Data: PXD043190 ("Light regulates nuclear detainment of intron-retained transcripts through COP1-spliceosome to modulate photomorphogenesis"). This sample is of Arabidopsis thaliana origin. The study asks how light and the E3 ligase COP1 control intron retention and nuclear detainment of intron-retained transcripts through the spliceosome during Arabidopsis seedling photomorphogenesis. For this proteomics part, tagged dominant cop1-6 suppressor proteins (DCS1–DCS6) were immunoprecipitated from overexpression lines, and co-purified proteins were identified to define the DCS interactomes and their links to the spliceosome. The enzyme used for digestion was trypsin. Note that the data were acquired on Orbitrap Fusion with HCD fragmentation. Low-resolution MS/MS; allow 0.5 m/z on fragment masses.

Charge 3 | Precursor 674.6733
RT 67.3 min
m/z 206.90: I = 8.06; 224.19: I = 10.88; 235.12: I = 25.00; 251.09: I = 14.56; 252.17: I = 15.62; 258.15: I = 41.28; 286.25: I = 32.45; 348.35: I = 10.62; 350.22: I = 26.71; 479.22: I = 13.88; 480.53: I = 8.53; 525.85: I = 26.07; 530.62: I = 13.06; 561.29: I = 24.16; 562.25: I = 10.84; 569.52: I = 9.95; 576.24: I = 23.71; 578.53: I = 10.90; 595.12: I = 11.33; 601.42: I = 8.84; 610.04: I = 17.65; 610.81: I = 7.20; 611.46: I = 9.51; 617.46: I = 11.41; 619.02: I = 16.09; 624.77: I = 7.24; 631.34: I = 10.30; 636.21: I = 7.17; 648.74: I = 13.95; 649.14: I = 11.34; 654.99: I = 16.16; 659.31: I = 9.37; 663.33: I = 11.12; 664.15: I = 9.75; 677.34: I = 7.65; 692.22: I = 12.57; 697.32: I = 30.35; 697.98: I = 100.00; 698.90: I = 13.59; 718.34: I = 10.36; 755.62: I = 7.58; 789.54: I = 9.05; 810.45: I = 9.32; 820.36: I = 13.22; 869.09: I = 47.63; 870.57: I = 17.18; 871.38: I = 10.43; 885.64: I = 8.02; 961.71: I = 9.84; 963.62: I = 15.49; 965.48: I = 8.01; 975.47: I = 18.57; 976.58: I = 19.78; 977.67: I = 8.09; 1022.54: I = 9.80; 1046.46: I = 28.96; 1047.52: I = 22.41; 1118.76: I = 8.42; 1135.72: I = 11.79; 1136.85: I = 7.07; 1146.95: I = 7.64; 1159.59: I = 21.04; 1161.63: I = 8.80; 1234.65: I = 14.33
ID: VWVEDPHLAWIDGEVTR
ID confidence: 0.99
PTMs: none
Formula: C93H136N24O27
Error: -1.3 ppm
Matched intensity: 32%
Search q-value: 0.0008
Cleavage: one end was not made by the enzyme
Peak identities:
561.29 → y5
789.54 → y7
975.47 → y8
1046.46 → y9
1159.59 → y10
648.74 → y11(2+)
697.32 → y12(2+)
869.09 → y15(2+)
286.25 → b2
976.58 → b8
617.46 → b10(2+)
659.31 → y6-NH3
258.15 → a2
562.25 → y5 M+1
977.67 → b8 M+1